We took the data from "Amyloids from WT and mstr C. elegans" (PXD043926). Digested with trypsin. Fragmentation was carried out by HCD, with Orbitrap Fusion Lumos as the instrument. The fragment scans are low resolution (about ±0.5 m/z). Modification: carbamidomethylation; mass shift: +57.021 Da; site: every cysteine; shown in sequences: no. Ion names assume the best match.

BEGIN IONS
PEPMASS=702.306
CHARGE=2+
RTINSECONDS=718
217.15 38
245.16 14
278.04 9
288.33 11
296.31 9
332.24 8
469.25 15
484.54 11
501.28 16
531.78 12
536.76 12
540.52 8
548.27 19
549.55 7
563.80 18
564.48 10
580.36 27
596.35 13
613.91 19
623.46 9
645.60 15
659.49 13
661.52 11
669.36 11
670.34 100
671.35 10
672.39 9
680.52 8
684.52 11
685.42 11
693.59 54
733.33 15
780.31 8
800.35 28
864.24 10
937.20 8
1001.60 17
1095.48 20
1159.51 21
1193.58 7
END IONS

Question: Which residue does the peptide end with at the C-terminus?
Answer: K (lysine).

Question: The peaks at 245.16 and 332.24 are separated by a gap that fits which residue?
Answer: Delta = 87.08; match: serine (S) (residue mass 87.03).

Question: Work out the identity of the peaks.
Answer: a2 (217.15); b2 (245.16); y2 (278.04); b3 (332.24); y8²⁺ (501.28); y9²⁺ (536.76); b10²⁺ (563.80); y10²⁺ (580.36); y5 (596.35); b6 (671.35); precursor-H2O²⁺ (693.59); y6 (733.33); a7 (780.31); y7 (864.24); y10 (1159.51)

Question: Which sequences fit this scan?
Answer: LMSAHMHM(+15.99)GNMK (fairly high); or LMSAHMHMGNM(+15.99)K (very low)
These differ only in where the modification sits.

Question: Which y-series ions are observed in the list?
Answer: y2, y5, y6, y7, y8, y9 and y10.

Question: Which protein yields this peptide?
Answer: Myosin-1 (myo-1, P02567), residues 350 to 361 (not unique: other genes encoding it, 1).